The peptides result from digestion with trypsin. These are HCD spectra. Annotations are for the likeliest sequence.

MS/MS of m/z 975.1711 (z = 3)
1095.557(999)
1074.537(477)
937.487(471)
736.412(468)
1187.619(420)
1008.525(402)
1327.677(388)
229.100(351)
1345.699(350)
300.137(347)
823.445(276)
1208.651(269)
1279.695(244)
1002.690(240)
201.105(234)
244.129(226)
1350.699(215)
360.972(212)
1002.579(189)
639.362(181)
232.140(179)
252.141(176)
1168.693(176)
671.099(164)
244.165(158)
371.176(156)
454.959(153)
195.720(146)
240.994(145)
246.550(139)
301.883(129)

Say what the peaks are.
232.140 (y2 +GR), 639.362 (y5 +FLF), 736.412 (y6 +P), 823.445 (y7 +S), 937.487 (y8 +N), 1008.525 (y9 +A), 1095.557 (y10 +S), 1208.651 (y11 +L), 244.129 (b3 +TAA), 1074.537 (b10), 1187.619 (b11 +L), 1345.699 (b13 +SA), 1327.677 (b13-H2O), 201.105 (int. PM-CO), 229.100 (int. PM), 300.137 (int. APM), 371.176 (int. APMA)

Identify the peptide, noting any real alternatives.
TAAFYNVAHVLSAPMAALSANSPFLFGR - high

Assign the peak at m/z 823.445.
m/z 823.445 is assigned as y7, that is, the last 7 residues (SPFLFGR), charge 1+.

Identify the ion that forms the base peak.
Peak m/z 1095.557 -> y10: the last 10 residues (SANSPFLFGR), charge 1+.